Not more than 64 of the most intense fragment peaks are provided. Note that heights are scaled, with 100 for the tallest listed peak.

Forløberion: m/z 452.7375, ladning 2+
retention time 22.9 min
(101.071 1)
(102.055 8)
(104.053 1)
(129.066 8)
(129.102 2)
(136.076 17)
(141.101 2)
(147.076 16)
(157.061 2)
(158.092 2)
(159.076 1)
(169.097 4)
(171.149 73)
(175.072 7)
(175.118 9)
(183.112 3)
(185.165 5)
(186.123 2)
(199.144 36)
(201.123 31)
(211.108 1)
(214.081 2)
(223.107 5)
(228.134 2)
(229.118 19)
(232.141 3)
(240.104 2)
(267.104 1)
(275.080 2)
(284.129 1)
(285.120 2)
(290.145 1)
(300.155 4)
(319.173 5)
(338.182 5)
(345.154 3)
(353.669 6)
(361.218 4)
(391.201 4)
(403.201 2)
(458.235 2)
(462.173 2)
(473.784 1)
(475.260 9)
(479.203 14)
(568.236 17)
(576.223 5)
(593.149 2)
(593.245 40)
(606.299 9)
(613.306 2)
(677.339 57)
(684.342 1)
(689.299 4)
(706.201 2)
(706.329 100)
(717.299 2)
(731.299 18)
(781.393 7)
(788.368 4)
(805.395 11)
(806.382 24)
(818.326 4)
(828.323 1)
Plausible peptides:
#1 VVINC[Carbamidomethyl]SGR [0.50]
#2 VVLNC[Carbamidomethyl]SGR [0.50]
Ions assigned for the first candidate: y(1)-17 158.09, a(2) 171.15, y(1) 175.12, b(2) 199.14, int IN 228.13, y(2) 232.14, y(4)^2 240.10, int NC[Carbamidomethyl] 275.08, y(3) 319.17, y(6)-17^2 345.15, y(6)^2 353.67, y(7)^2 403.20, y(4)-17 462.17, y(4) 479.20, y(5)-17 576.22, y(5) 593.25, y(6)-17 689.30, y(6) 706.33, y(7)-17 788.37, y(7) 805.40
Another precursor seems to contribute: VEAMNSVR [z=2] - b(2) 229.12, b(3) 300.16, y(3) 361.22, y(4) 475.26, y(5) 606.30, y(6) 677.34, y(7) 806.38

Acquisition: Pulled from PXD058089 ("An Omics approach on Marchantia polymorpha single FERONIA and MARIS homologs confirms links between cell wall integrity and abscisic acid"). The sample material stems from Marchantia polymorpha. Sample conditions: run type: fraction series; material: thallus with rhizoids; pooled conditions: Tak-1, Tak-2, Mpfer-1, Mpmri-1; extract: strong cation exchange fractionation; fraction: SCX fraction 6. Enzymatic digestion was performed using trypsin. Run on Q Exactive Plus, fragmented with HCD.